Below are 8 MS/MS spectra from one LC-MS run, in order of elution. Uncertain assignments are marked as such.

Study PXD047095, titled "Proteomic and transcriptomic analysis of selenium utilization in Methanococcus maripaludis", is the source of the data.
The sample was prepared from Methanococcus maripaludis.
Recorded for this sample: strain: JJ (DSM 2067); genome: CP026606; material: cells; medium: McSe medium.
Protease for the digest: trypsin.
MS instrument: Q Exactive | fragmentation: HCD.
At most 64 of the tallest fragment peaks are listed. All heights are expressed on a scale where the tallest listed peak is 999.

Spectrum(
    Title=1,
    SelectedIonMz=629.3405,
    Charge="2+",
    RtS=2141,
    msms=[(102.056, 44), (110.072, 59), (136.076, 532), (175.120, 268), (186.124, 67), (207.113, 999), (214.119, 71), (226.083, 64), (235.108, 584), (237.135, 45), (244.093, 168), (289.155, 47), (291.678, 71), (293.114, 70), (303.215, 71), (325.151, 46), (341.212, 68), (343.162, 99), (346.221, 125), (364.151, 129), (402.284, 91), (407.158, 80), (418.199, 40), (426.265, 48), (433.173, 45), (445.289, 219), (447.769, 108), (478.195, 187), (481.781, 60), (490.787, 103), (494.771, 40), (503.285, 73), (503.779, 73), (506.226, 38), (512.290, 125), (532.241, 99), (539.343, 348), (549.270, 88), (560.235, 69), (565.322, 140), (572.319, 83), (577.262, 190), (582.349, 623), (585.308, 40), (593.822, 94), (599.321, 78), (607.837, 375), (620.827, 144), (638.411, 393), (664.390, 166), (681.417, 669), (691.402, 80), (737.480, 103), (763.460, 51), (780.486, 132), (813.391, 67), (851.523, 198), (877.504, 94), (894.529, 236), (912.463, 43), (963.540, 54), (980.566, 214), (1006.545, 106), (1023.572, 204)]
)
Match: AYENVVHVK[+43.0058]R
Estimated confidence: highly likely
Precursor error: +3.1 ppm
Measured neutral mass: 1256.666 Da
Residues the ladder does not order: none
Marked peaks:
| m/z | ion |
|---|---|
| 102.06 | imm. E |
| 110.07 | imm. H |
| 136.08 | imm. Y |
| 175.12 | y1 |
| 186.12 | int NV-CO |
| 207.11 | a2 |
| 214.12 | int NV |
| 226.08 | int EN-H2O |
| 235.11 | b2 |
| 237.14 | int VH |
| 244.09 | int EN |
| 293.11 | int YE |
| 325.15 | int ENV-H2O |
| 341.21 | y5^2 |
| 343.16 | int ENV |
| 346.22 | y2 |
| 364.15 | b3 |
| 407.16 | int YEN |
| 445.29 | y3 |
| 447.77 | y7^2 |
| 478.20 | b4 |
| 503.29 | y8-H2O^2 |
| 503.78 | y8-NH3^2 |
| 506.23 | int YENV |
| 512.29 | y8^2 |
| 549.27 | a5 |
| 560.24 | b5-NH3 |
| 565.32 | y4-NH3 |
| 577.26 | b5 |
| 582.35 | y4 |
| 585.31 | y9-NH3^2 |
| 593.82 | y9^2 |
| 620.83 | parent-NH3^2 |
| 664.39 | y5-NH3 |
| 681.42 | y5 |
| 763.46 | y6-NH3 |
| 780.49 | y6 |
| 813.39 | b7 |
| 877.50 | y7-NH3 |
| 894.53 | y7 |
| 912.46 | b8 |
| 1006.55 | y8-NH3 |
| 1023.57 | y8 |

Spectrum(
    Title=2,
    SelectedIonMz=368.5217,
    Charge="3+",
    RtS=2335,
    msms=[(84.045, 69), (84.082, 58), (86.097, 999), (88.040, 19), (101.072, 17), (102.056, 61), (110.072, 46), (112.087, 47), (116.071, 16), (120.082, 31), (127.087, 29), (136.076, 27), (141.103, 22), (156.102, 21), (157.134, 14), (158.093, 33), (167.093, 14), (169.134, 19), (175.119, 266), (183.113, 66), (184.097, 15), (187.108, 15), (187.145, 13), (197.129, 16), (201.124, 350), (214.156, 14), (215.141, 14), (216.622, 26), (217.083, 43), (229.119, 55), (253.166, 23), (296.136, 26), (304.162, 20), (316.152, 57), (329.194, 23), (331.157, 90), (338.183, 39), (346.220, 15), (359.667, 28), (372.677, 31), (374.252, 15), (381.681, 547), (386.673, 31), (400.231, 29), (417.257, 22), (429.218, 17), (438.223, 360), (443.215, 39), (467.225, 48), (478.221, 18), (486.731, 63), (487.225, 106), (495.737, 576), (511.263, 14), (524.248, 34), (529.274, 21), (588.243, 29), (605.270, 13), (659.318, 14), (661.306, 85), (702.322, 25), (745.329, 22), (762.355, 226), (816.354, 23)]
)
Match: LDITH[+57.0215]YER
Estimated confidence: more likely than not
Measured neutral mass: 1102.543 Da
Marked peaks:
| m/z | ion |
|---|---|
| 84.05 | imm. E-H2O |
| 86.10 | imm. L/I |
| 88.04 | imm. D |
| 102.06 | imm. E |
| 110.07 | imm. H |
| 112.09 | imm. R-NH3 |
| 136.08 | imm. Y |
| 158.09 | y1-NH3 |
| 175.12 | y1 |
| 187.15 | int IT-CO |
| 197.13 | int IT-H2O |
| 201.12 | a2 |
| 215.14 | int IT |
| 229.12 | b2 |
| 296.14 | int TH[+57.0215] |
| 304.16 | y2 |
| 331.16 | y4^2 |
| 372.68 | y5-H2O^2 |
| 381.68 | y5^2 |
| 429.22 | y6-H2O^2 |
| 438.22 | y6^2 |
| 467.23 | y3 |
| 486.73 | y7-H2O^2 |
| 487.23 | y7-NH3^2 |
| 495.74 | y7^2 |
| 524.25 | int DITH[+57.0215] |
| 588.24 | int TH[+57.0215]YE |
| 661.31 | y4 |
| 745.33 | y5-NH3 |
| 762.36 | y5 |

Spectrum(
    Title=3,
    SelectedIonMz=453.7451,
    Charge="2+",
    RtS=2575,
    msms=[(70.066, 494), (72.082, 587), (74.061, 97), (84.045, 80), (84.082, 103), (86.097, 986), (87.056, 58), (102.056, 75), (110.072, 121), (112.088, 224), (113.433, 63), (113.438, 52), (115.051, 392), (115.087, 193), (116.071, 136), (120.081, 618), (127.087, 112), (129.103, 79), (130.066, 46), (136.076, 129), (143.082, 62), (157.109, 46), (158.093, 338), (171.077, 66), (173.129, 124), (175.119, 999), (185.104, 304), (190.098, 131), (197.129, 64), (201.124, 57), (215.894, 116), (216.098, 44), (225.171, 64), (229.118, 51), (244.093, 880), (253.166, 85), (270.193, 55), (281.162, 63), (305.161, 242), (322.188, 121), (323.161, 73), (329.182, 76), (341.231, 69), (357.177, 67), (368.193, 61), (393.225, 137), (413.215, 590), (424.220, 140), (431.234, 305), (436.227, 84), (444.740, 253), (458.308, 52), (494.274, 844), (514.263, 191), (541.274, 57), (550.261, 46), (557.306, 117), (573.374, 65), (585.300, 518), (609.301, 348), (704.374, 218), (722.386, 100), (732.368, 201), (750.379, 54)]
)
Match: [+27.9949]-RLDTAFR
Estimated confidence: highly likely
Precursor error: +4.1 ppm
Organism: Methanococcus maripaludis
Measured neutral mass: 905.476 Da
Residues the ladder does not order: none
Marked peaks:
| m/z | ion |
|---|---|
| 74.06 | imm. T |
| 86.10 | imm. L/I |
| 112.09 | imm. R-NH3 |
| 120.08 | imm. F |
| 157.11 | a1 |
| 158.09 | y1-NH3 |
| 175.12 | y1 |
| 185.10 | b1 |
| 201.12 | int LD-CO |
| 229.12 | int LD |
| 270.19 | a2 |
| 281.16 | b2-NH3 |
| 305.16 | y2-NH3 |
| 322.19 | y2 |
| 393.23 | y3 |
| 413.22 | b3 |
| 444.74 | parent-H2O^2 |
| 494.27 | y4 |
| 514.26 | b4 |
| 557.31 | a5 |
| 585.30 | b5 |
| 609.30 | y5 |
| 704.37 | y6-H2O |
| 722.39 | y6 |
| 732.37 | b6 |

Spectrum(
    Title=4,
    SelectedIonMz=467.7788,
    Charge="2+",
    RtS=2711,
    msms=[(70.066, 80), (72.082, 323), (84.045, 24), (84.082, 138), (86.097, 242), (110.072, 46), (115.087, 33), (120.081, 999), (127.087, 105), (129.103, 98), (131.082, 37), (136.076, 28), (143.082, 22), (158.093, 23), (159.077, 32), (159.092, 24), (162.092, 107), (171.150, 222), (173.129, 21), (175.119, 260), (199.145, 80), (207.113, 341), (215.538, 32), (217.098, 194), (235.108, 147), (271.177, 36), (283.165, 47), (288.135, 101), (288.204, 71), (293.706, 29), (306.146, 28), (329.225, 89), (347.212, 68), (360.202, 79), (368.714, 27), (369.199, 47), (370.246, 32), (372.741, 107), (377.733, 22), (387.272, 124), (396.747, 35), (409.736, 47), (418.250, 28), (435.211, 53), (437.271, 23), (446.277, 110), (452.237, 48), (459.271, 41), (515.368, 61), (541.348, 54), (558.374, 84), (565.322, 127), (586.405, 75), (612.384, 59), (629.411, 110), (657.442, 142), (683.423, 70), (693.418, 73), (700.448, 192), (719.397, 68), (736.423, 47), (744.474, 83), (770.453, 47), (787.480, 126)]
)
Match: FSAAK[+43.0058]VIR
Estimated confidence: highly likely
Precursor error: +3.7 ppm
Measured neutral mass: 933.543 Da
Residues the ladder does not order: none
Marked peaks:
| m/z | ion |
|---|---|
| 72.08 | imm. V |
| 86.10 | imm. L/I |
| 115.09 | int AA-CO |
| 120.08 | imm. F |
| 131.08 | int SA-CO |
| 143.08 | int AA |
| 158.09 | y1-NH3 |
| 159.08 | int SA |
| 175.12 | y1 |
| 207.11 | a2 |
| 217.10 | b2-H2O |
| 235.11 | b2 |
| 271.18 | y2-NH3 |
| 288.14 | b3-H2O |
| 288.20 | y2 |
| 306.15 | b3 |
| 370.25 | y3-NH3 |
| 387.27 | y3 |
| 541.35 | y4-NH3 |
| 558.37 | y4 |
| 612.38 | y5-NH3 |
| 629.41 | y5 |
| 683.42 | y6-NH3 |
| 700.45 | y6 |
| 770.45 | y7-NH3 |
| 787.48 | y7 |

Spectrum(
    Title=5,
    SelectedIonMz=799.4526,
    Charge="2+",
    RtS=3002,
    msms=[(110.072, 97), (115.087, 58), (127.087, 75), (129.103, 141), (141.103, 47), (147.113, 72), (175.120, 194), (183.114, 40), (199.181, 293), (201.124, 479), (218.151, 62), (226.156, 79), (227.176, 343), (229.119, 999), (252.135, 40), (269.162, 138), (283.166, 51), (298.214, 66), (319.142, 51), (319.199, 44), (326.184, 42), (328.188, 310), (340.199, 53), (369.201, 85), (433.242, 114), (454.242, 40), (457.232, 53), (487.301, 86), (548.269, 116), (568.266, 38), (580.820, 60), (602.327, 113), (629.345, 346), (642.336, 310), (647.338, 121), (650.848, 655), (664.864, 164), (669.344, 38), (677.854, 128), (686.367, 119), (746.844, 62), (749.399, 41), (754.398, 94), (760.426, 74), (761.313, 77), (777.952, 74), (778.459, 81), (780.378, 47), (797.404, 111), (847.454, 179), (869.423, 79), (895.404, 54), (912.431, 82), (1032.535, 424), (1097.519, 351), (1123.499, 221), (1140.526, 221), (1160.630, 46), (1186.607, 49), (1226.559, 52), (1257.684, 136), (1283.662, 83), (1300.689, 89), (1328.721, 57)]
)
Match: IIAPK[+43.0058]GQSLVDNTAK
Estimated confidence: highly likely
Precursor error: +4.5 ppm
Organism: Methanococcus maripaludis
Measured neutral mass: 1596.891 Da
Residues the ladder does not order: G6-Q7
Marked peaks:
| m/z | ion |
|---|---|
| 129.10 | y1-H2O |
| 147.11 | y1 |
| 199.18 | a2 |
| 201.12 | y2-NH3 |
| 218.15 | y2 |
| 227.18 | b2 |
| 269.16 | int PK[+43.0058] |
| 298.21 | b3 |
| 319.20 | y3 |
| 326.18 | int PK[+43.0058]G |
| 328.19 | int LVD |
| 340.20 | int APK[+43.0058] |
| 433.24 | y4 |
| 454.24 | int PK[+43.0058]GQ |
| 548.27 | y5 |
| 602.33 | y11^2 |
| 642.34 | y12-NH3^2 |
| 647.34 | y6 |
| 650.85 | y12^2 |
| 677.85 | y13-NH3^2 |
| 686.37 | y13^2 |
| 760.43 | y7 |
| 847.45 | y8 |
| 1032.54 | y10 |
| 1186.61 | y11-NH3 |
| 1283.66 | y12-NH3 |
| 1300.69 | y12 |

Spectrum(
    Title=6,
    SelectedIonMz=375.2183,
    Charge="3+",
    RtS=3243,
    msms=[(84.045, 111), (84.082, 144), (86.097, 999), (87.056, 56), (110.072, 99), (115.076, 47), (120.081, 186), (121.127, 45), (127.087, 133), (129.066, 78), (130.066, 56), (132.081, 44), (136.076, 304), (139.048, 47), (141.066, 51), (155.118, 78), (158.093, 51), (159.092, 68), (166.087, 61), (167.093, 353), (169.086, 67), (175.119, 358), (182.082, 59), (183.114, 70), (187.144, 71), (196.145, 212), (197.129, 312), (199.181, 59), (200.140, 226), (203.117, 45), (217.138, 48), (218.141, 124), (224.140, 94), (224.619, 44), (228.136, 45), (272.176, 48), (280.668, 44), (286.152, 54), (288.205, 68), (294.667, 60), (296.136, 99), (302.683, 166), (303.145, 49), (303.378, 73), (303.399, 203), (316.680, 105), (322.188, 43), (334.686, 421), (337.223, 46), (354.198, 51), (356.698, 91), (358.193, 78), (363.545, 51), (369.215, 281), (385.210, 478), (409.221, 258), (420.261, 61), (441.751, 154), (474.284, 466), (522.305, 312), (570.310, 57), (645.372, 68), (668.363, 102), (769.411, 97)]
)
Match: QLITH[+57.0215]WIR
Estimated confidence: highly likely
Precursor error: +2.9 ppm
Organism: Methanococcus maripaludis
Measured neutral mass: 1122.633 Da
Residues the ladder does not order: Q1-L2
Marked peaks:
| m/z | ion |
|---|---|
| 84.05 | imm. Q-NH3 |
| 86.10 | imm. L/I |
| 110.07 | imm. H |
| 158.09 | y1-NH3 |
| 159.09 | imm. W |
| 175.12 | y1 |
| 224.14 | b2-H2O |
| 288.21 | y2 |
| 296.14 | int TH[+57.0215] |
| 316.68 | b5-H2O^2 |
| 334.69 | y4^2 |
| 337.22 | b3-H2O |
| 369.22 | parent-H2O^3 |
| 385.21 | y5^2 |
| 409.22 | int ITH[+57.0215] |
| 441.75 | y6^2 |
| 474.28 | y3 |
| 522.31 | int LITH[+57.0215] |
| 668.36 | y4 |
| 769.41 | y5 |

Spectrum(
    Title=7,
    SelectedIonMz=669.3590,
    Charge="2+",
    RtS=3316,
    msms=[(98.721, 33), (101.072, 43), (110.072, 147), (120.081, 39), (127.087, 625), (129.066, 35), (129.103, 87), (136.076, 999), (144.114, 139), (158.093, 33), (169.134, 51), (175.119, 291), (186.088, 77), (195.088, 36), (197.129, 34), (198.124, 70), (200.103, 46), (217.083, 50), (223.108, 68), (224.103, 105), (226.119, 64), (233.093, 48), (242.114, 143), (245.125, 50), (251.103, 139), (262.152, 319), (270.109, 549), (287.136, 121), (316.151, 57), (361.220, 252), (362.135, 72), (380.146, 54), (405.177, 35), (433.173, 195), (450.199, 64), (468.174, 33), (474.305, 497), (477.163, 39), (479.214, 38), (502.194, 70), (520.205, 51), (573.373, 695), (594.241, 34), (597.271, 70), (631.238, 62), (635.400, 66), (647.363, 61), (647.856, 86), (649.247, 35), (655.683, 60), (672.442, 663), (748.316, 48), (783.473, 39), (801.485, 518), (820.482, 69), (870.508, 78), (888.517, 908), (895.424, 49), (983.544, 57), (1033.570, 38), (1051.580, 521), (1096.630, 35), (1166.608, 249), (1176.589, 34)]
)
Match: K[+43.0058]DYSEVVLVSR
Estimated confidence: more likely than not
Close rivals: [+43.0058]-KDYSEVVLVSR (less likely)
Measured neutral mass: 1336.703 Da
Marked peaks for the leading candidate:
| m/z | ion |
|---|---|
| 136.08 | imm. Y |
| 144.11 | a1 |
| 158.09 | y1-NH3 |
| 175.12 | y1 |
| 217.08 | int SE |
| 223.11 | int YS-CO |
| 233.09 | int YS-H2O |
| 245.13 | y2-NH3 |
| 251.10 | int YS |
| 262.15 | y2 |
| 270.11 | b2-NH3 |
| 287.14 | b2 |
| 316.15 | int SEV |
| 361.22 | y3 |
| 362.14 | int YSE-H2O |
| 380.15 | int YSE |
| 433.17 | b3-NH3 |
| 450.20 | b3 |
| 474.31 | y4 |
| 479.21 | int YSEV |
| 520.21 | b4-NH3 |
| 573.37 | y5 |
| 649.25 | b5-NH3 |
| 672.44 | y6 |
| 748.32 | b6-NH3 |
| 783.47 | y7-H2O |
| 801.49 | y7 |
| 870.51 | y8-H2O |
| 888.52 | y8 |
| 1033.57 | y9-H2O |
| 1051.58 | y9 |
| 1166.61 | y10 |

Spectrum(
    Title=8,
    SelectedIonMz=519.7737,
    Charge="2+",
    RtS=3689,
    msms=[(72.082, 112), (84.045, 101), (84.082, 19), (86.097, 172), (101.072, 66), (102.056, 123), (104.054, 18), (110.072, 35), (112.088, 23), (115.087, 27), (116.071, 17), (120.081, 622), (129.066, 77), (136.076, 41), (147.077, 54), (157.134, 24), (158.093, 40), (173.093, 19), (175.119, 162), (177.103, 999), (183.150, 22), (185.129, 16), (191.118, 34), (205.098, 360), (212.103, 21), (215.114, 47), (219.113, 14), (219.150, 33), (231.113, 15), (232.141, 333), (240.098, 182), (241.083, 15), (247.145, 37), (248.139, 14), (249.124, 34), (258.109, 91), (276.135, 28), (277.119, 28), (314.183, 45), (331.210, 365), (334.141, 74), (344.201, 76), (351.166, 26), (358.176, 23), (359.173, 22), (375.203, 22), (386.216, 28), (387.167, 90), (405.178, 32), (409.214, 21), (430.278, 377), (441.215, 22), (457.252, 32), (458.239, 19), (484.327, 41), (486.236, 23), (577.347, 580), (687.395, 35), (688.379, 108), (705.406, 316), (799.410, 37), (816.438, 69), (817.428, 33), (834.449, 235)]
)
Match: GFEQFVVGR
Estimated confidence: almost certain
Precursor error: +3.3 ppm
Measured neutral mass: 1037.533 Da
Residues the ladder does not order: G1-F2
Marked peaks:
| m/z | ion |
|---|---|
| 72.08 | imm. V |
| 84.05 | imm. E-H2O |
| 101.07 | imm. Q |
| 102.06 | imm. E |
| 112.09 | imm. R-NH3 |
| 120.08 | imm. F |
| 158.09 | y1-NH3 |
| 175.12 | y1 |
| 177.10 | a2 |
| 205.10 | b2 |
| 215.11 | y2-NH3 |
| 219.15 | int FV-CO |
| 232.14 | y2 |
| 240.10 | int EQ-H2O |
| 247.15 | int FV |
| 248.14 | int QF-CO |
| 249.12 | int FE-CO |
| 258.11 | int EQ |
| 276.14 | int QF |
| 277.12 | int FE |
| 314.18 | y3-NH3 |
| 331.21 | y3 |
| 334.14 | b3 |
| 375.20 | int QFV |
| 387.17 | int FEQ-H2O |
| 405.18 | int FEQ |
| 409.21 | y7-NH3^2 |
| 430.28 | y4 |
| 577.35 | y5 |
| 688.38 | y6-NH3 |
| 705.41 | y6 |
| 816.44 | y7-H2O |
| 817.43 | y7-NH3 |
| 834.45 | y7 |